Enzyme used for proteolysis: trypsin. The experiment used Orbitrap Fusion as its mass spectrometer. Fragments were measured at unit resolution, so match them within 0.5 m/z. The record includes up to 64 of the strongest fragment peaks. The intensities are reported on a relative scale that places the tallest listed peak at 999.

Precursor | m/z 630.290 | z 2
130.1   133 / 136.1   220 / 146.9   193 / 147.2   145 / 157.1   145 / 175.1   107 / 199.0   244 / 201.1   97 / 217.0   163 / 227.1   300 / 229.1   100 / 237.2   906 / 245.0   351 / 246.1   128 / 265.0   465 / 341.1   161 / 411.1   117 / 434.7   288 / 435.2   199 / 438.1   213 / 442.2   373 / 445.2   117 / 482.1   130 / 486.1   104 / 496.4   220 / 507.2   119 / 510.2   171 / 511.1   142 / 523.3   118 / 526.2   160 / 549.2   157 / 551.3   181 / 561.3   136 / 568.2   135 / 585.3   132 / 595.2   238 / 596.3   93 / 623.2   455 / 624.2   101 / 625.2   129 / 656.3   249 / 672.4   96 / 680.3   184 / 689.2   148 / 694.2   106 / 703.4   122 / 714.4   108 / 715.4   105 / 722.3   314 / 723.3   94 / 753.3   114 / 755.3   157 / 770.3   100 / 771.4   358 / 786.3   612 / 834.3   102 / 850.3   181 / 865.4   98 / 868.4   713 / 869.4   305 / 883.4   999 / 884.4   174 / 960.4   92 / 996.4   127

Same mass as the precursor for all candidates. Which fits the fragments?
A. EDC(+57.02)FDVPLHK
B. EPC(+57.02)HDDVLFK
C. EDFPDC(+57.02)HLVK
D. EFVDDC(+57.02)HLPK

The peptide is EDFPDC(+57.02)HLVK (C).

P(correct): 0.99
Ion assignments: y1 at 147.2; y2 at 246.1; y4 at 496.4; y5 at 656.3; y6 at 771.4; y7 at 868.4; y7^2 at 434.7; b2 at 245.0; y2-NH3 at 229.1; y6-H2O at 753.3; b2-H2O at 227.1; b8-H2O at 996.4; a2 at 217.0; y7 iso1 at 869.4